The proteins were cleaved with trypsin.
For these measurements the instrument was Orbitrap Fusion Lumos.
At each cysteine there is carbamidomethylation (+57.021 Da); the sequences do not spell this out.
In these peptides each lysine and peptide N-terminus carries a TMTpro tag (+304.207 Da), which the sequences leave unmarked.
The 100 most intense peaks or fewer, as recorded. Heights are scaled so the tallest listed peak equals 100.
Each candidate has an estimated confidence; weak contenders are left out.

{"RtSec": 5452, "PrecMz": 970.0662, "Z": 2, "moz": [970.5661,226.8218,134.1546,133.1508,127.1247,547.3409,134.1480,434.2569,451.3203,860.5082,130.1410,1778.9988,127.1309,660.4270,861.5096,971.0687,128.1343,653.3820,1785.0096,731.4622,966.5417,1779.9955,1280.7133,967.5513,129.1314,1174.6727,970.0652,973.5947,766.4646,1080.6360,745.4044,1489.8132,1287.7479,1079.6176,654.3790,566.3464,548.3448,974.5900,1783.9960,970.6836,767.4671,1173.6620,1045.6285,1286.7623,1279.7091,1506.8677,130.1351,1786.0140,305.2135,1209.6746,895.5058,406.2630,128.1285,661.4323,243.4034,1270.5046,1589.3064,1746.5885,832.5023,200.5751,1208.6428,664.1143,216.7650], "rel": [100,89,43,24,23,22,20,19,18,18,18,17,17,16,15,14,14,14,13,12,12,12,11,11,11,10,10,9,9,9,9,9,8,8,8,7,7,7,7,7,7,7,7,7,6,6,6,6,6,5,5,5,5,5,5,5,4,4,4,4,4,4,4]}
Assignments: 451.3203 = y(1); 566.3464 = y(2); 653.3820 = y(3); 766.4646 = y(4); 895.5058 = y(5); 966.5417 = y(6); 1079.6176 = y(7); 1279.7091 = y(9); 434.2569 = b(1); 547.3409 = b(2); 660.4270 = b(3); 731.4622 = b(4); 860.5082 = b(5); 973.5947 = b(6); 1173.6620 = b(8); 1286.7623 = b(9); 406.2630 = a(1); 970.0652 = p(2+); 305.2135 = whole tag; 127.1247 = reporter ion; 127.1309 = reporter ion; 128.1285 = reporter ion; 128.1343 = reporter ion; 129.1314 = reporter ion; 130.1351 = reporter ion; 130.1410 = reporter ion; 133.1508 = reporter ion; 134.1480 = reporter ion; 134.1546 = reporter ion; 548.3448 = b(2) 13C; 661.4323 = b(3) 13C; 767.4671 = y(4) 13C; 861.5096 = b(5) 13C; 967.5513 = y(6) 13C; 974.5900 = b(6) 13C; 1174.6727 = b(8) 13C
Best hit: ELLAEIAELSDK - 0.99
Mods: only the fixed ones
Formula: C74[13C]14H149N15[15N]4O28
Theoretical neutral mass: 1938.1171 Da
Precursor mass error: +0.4 ppm
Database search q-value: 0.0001
Order not shown by the fragments: none